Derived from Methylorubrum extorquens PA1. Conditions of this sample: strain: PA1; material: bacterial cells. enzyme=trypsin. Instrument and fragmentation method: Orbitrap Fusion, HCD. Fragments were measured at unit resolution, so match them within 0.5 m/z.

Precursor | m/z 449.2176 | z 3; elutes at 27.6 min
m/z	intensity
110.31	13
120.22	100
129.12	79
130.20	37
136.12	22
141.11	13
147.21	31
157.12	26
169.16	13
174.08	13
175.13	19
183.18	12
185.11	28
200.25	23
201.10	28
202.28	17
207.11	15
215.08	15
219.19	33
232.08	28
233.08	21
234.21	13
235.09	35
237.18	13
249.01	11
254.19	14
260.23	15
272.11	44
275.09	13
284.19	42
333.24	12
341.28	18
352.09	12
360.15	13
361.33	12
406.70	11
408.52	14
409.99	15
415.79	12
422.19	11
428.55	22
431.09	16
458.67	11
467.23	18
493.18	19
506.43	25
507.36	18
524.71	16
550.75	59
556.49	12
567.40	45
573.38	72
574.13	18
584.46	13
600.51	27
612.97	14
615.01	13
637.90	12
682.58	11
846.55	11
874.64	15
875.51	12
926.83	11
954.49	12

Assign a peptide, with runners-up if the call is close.
NSDLAYDPHVSK [confident, 99%]

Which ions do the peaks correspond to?
147.21 y(1), 333.24 y(3), 567.40 y(5), 284.19 y(5) 2+, 458.67 y(8) 2+, 600.51 b(11) 2+, 129.12 y(1)-H2O, 185.11 b(2)-NH3, 174.08 a(2), 136.12 Imm-Y